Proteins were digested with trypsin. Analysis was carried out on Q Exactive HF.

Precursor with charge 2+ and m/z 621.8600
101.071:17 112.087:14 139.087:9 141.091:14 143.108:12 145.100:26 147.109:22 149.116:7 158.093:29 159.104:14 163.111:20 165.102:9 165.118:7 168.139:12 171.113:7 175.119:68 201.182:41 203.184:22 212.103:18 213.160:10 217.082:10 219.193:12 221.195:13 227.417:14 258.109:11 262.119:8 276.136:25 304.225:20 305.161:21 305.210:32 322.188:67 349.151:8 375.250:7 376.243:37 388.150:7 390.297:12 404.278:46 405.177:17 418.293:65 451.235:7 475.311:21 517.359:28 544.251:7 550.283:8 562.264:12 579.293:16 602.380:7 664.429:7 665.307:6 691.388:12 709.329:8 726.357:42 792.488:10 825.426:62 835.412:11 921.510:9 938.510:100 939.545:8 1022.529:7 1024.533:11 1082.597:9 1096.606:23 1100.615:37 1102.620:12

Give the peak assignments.
y1 175.119, y2 322.188, b1 418.293, y6 825.426, y5 726.357, tag ion 305.210, y1-NH3 158.093, b2 517.359, y2-NH3 305.161, Imm-Q 101.071, int FQE 405.177, y4 579.293, Imm-R-NH3 112.087, a1 390.297, y4-NH3 562.264, b4 792.488, y5-NH3 709.329, y3 451.235, b3 664.429

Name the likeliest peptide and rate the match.
(itraq8)-IVFQEFR
Conf.: 99%
Competing matches: n/a

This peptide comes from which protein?
Myosin-10 (MYH10, A0A452F6C9), residues 718 to 724 (not unique: other genes encoding it, 5).

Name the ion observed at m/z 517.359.
The signal at m/z 517.359 corresponds to b2, namely the first 2 residues (IV), charge 1+.

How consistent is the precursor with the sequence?
The error is -1.7 ppm relative to the theoretical m/z of 621.8610.